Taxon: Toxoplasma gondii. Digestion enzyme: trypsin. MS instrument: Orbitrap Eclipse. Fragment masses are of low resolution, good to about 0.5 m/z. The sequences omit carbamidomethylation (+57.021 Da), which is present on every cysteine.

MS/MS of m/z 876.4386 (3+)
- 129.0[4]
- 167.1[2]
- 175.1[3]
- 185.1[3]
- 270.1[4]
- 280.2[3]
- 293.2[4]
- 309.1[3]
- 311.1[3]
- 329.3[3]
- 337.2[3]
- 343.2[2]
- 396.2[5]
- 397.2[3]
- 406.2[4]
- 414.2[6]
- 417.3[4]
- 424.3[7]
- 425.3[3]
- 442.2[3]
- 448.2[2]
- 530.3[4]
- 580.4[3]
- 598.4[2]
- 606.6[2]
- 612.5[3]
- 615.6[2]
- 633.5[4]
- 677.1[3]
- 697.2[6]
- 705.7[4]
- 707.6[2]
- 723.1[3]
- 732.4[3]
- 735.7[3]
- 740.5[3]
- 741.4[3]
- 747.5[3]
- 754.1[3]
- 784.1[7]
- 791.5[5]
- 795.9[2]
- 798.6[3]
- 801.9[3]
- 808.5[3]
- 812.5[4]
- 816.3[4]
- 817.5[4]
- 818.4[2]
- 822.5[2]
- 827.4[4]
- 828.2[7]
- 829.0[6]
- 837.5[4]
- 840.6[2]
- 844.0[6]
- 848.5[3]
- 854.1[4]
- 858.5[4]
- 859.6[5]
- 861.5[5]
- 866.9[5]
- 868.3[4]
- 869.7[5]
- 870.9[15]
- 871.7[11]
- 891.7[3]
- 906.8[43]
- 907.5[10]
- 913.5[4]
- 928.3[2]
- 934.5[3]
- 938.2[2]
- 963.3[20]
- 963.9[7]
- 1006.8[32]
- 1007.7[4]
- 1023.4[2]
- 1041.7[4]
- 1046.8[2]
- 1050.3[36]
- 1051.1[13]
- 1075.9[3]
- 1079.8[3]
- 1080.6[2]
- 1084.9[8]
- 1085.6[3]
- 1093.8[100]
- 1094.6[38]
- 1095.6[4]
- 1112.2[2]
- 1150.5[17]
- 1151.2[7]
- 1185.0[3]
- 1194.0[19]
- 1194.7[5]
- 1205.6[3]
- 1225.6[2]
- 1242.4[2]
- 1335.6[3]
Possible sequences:
- SGPSLSSSLASSSSPRPEQTQAAAPAR (very high)
Mods: none; Chemical formula: C107H179N35O42; Mass error: -0.3 ppm; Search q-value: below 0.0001; From protein: Transcription initiation factor TFIID subunit TAF5 (TAF5, S8FCN0); Residues: 133-159; Species: Toxoplasma gondii; Precursor neutral mass: 2626.294 Da
Assigned peaks:
175.1 → y1
311.1 → b4-H2O
329.3 → b4
343.2 → y3
442.2 → b5
816.3 → b9
870.9 → y17²⁺
906.8 → y18²⁺
913.5 → y9
963.3 → y19²⁺
1006.8 → y20²⁺
1050.3 → y21²⁺
1084.9 → y22-H2O²⁺ or y22-NH3²⁺
1093.8 → y22²⁺
1150.5 → y23²⁺
1194.0 → y24²⁺